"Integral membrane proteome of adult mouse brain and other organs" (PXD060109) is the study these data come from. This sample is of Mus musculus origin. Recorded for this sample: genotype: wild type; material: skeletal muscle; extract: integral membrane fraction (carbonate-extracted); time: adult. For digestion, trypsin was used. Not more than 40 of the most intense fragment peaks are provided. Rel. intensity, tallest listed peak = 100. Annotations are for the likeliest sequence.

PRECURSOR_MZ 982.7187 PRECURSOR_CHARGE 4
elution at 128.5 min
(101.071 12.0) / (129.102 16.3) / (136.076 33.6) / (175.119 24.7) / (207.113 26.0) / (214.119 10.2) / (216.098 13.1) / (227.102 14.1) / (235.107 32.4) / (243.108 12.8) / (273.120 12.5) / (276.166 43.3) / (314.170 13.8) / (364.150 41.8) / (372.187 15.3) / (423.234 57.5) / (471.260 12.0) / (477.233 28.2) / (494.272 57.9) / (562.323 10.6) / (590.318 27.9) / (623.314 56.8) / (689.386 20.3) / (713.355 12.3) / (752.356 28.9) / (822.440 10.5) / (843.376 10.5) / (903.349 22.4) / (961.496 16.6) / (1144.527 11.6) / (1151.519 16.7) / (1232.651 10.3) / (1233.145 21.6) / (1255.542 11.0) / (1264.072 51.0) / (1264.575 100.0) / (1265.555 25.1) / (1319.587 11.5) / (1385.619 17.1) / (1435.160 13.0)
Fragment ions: 101.07 (Imm-Q), 136.08 (Imm-Y), 175.12 (y(1)), 207.11 (a(2)), 214.12 (internal-VN), 216.10 (internal-SQ), 227.10 (internal-PE), 235.11 (b(2)), 243.11 (internal-NQ), 273.12 (internal-SQG), 276.17 (y(2)), 314.17 (internal-AEL), 364.15 (b(3)), 372.19 (internal-VSQG), 423.23 (y(3)), 477.23 (b(4)), 494.27 (y(4)), 562.32 (a(5)), 590.32 (b(5)), 623.31 (y(5)), 689.39 (b(6)), 752.36 (y(6)), 903.35 (y(7)), 961.50 (b(9)), 1144.53 (y(9)), 1255.54 (y(20)-NH3++), 1264.07 (y(20)++), 1264.58 (y(20)++ 13C), 1319.59 (y(21)-NH3++)
Top candidate: YAELLVSQGVVNQPEYEEEISKYDKIC[Trioxidation]EEAFTR 0.40
Measured neutral mass: 3926.846 Da